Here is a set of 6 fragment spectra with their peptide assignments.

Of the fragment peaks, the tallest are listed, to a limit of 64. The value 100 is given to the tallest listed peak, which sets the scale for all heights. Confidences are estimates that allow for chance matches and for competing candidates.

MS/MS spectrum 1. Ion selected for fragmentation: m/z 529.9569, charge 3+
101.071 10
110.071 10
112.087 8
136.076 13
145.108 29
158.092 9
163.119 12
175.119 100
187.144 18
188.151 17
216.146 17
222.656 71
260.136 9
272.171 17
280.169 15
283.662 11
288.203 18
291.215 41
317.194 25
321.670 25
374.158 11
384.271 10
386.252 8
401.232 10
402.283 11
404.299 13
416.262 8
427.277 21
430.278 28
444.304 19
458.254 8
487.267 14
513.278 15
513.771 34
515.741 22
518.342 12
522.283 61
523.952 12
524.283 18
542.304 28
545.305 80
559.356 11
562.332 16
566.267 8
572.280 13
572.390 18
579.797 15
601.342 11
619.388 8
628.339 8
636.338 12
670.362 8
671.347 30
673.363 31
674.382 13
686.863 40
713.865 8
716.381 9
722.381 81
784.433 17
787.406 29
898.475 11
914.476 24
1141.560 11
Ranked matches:
1) (itraq4)-ATIDQNLEDLRR	99%
Formula: C63[13C]3H114N21[15N]O23 | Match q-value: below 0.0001 | Source protein: Apolipoprotein A-IV (Apoa4, P06728) | Observed mass: 1586.849 Da | Order not shown by the fragments: L7-E8, L10-R11
Peak labels: 175.119 is y1+ | 545.305 is b4+ | 222.656 is y3++ | 522.283 is y8++ | 686.863 is y11++ | 513.771 is y8-NH3++ | 673.363 is b5+ | 671.347 is y5-NH3+ | 787.406 is b6+ | 145.108 is intact tag | 542.304 is y4-NH3+ | 430.278 is b3+ | 317.194 is b2+ | 427.277 is y3-NH3+ | 444.304 is y3+ | 524.283 is precursor-NH3+++ | 784.433 is y6-NH3+ | 216.146 is b1+ | 188.151 is a1+ | 513.278 is y8-H2O++ | 280.169 is y4++ | 579.797 is y9++ | 636.338 is y10++ | 523.952 is precursor-H2O+++ | 1141.560 is y9-NH3+ | 402.283 is a3+ | 898.475 is y7-NH3+ | 401.232 is y6++ | 101.071 is imm Q | 158.092 is y1-NH3+ | 112.087 is imm R-NH3 | 458.254 is y7++ | 670.362 is y5-H2O+

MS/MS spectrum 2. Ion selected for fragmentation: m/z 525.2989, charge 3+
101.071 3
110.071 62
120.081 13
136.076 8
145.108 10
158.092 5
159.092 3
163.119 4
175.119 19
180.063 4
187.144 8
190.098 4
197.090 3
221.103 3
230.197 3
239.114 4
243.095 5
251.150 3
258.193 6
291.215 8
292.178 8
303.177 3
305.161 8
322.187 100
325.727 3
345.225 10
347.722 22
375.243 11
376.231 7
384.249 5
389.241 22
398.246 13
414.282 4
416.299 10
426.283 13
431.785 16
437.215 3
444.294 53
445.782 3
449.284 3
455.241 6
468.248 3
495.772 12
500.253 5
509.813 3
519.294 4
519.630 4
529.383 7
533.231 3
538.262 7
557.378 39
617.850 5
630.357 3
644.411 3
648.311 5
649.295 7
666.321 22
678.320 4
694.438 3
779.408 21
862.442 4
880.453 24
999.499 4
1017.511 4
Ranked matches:
1) (itraq4)-ISVIHTLQTDFR	99%
Formula: C68[13C]3H116N19[15N]O20 | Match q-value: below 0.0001 | Source protein: SPRY domain-containing protein 4 (Spryd4, Q91WK1) | Observed mass: 1572.875 Da | Order not shown by the fragments: none
Peak labels: 322.187 is y2+ | 110.071 is imm H | 444.294 is b3+ | 557.378 is b4+ | 880.453 is y7+ | 347.722 is b5++ | 389.241 is b6-H2O++ | 666.321 is y5+ | 779.408 is y6+ | 175.119 is y1+ | 426.283 is b3-H2O+ | 398.246 is b6++ | 120.081 is imm F | 145.108 is intact tag | 345.225 is b2+ | 416.299 is a3+ | 305.161 is y2-NH3+ | 538.262 is y4+ | 649.295 is y5-NH3+ | 529.383 is a4+ | 258.193 is b1+ | 158.092 is y1-NH3+ | 617.850 is b10-H2O++ | 500.253 is y8-H2O++ | 648.311 is y5-H2O+ | 239.114 is int HT | 519.630 is precursor-H2O+++ M+1 | 1017.511 is y8+ | 999.499 is y8-H2O+ | 519.294 is precursor-H2O+++ | 862.442 is y7-H2O+ | 437.215 is y3+ | 445.782 is b7-H2O++ | 221.103 is int HT-H2O | 694.438 is b5+ | 101.071 is imm Q | 509.813 is b8-H2O++ | 230.197 is a1+ | 251.150 is int IH

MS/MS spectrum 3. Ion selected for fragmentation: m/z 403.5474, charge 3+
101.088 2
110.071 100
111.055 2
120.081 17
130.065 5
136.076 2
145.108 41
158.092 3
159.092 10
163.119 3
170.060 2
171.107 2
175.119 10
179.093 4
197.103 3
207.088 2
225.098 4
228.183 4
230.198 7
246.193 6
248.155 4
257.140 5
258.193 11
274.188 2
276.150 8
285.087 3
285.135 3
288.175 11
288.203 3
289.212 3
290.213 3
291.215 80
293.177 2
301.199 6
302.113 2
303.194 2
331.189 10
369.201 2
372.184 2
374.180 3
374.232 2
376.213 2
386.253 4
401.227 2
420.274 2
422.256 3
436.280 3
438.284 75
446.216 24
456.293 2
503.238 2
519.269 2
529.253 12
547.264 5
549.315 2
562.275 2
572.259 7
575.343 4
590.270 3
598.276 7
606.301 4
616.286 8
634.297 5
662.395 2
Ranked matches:
1) (itraq4)-WDTSHFK(itraq4)	99%
Formula: C51[13C]6H81N13[15N]2O14 | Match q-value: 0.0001 | Source protein: Sperm microtubule inner protein 6 (Spmip6, F7CUE2) | Observed mass: 1207.620 Da | Order not shown by the fragments: none
Peak labels: 110.071 is imm H | 291.215 is y1+ | 438.284 is y2+ | 145.108 is intact tag | 446.216 is b2+ | 120.081 is imm F | 529.253 is b3-H2O+ | 288.175 is y3++ | 331.189 is b1+ | 159.092 is imm W | 616.286 is b4-H2O+ | 547.264 is b3+ | 634.297 is b4+ | 257.140 is int HF-CO | 575.343 is y3+ | 225.098 is int SH | 606.301 is a4+ | 285.135 is int HF | 197.103 is int SH-CO | 519.269 is a3+ | 207.088 is int SH-H2O | 303.194 is a1+ | 420.274 is y2-H2O+ | 274.188 is y1-NH3+

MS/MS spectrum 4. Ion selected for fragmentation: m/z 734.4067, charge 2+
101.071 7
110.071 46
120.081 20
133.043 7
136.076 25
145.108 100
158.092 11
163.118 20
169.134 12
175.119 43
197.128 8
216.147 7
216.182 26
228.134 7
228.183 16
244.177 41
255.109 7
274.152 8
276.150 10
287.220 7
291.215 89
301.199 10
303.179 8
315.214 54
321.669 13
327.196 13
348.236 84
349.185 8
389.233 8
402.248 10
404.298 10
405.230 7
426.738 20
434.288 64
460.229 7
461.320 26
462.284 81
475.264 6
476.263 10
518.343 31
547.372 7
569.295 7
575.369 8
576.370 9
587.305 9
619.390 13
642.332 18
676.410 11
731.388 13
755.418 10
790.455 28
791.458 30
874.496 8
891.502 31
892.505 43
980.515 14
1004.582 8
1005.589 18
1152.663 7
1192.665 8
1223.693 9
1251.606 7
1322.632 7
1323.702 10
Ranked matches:
1) (itraq4)-MLVQATQTIYR	90%
Formula: C62[13C]3H110N17[15N]O18S | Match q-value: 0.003 | Source protein: Dynein axonemal heavy chain 3 (Dnah3, Q8BW94) | Observed mass: 1466.799 Da | Order not shown by the fragments: Q4-Y10
Peak labels: 145.108 is intact tag | 175.119 is y1+ | 136.076 is imm Y | 980.515 is y8+ | 158.092 is y1-NH3+ | 276.150 is b1+ | 389.233 is b2+ | 1192.665 is y10+ | 101.071 is imm Q

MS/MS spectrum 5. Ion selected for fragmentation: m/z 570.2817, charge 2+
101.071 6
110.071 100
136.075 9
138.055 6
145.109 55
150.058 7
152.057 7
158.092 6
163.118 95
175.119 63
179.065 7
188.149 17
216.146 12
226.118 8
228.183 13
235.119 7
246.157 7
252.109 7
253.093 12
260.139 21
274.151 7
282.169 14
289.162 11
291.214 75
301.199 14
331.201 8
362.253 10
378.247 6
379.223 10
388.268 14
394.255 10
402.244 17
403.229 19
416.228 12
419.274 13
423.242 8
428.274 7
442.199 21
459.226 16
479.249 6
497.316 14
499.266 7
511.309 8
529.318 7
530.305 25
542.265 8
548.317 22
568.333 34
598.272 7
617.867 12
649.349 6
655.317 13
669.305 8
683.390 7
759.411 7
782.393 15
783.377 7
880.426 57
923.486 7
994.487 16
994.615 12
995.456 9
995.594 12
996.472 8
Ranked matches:
1) (itraq4)-DPQHDLDR	98%
Formula: C44[13C]3H74N15[15N]O17 | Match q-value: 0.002 | Source protein: Cytochrome b-c1 complex subunit Rieske, mitochondrial (Uqcrfs1, Q9CR68) | Observed mass: 1138.549 Da | Order not shown by the fragments: H4-D5, L6-D7
Peak labels: 110.071 is imm H | 175.119 is y1+ | 880.426 is y7+ | 145.109 is intact tag | 260.139 is b1+ | 403.229 is y3+ | 655.317 is y5+ | 783.377 is y6+ | 101.071 is imm Q | 158.092 is y1-NH3+

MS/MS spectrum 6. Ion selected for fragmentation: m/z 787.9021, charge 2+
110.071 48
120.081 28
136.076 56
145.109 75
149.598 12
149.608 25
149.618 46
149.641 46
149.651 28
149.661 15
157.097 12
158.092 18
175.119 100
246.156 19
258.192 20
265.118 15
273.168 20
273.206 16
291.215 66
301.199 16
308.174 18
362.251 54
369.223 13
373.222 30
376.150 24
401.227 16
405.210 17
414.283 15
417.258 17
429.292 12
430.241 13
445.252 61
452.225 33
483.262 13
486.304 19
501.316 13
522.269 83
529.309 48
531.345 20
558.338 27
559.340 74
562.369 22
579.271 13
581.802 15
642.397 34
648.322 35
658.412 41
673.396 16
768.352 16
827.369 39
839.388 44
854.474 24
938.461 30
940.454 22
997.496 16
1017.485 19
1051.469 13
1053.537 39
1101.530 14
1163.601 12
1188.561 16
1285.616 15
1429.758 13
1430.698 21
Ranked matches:
1) (itraq4)-YVDILPYDYNR	99%
Formula: C71[13C]3H107N16[15N]O21 | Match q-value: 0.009 | Observed mass: 1573.790 Da | Order not shown by the fragments: V2-D3, P6-D8, Y9-N10
Peak labels: 175.119 is y1+ | 522.269 is b3+ | 145.109 is intact tag | 136.076 is imm Y | 1053.537 is y8+ | 827.369 is y6+ | 452.225 is y3+ | 376.150 is int PYD | 940.454 is y7+ | 158.092 is y1-NH3+ | 308.174 is b1+

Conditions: The analysed material came from Mus musculus. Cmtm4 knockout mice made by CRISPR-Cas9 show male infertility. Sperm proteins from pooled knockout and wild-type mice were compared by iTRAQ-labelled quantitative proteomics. The sample: material: sperm; itraq mix: Cmtm4 knockout and wild type. Digest: trypsin. The mass spectrometer used for acquisition was Q Exactive.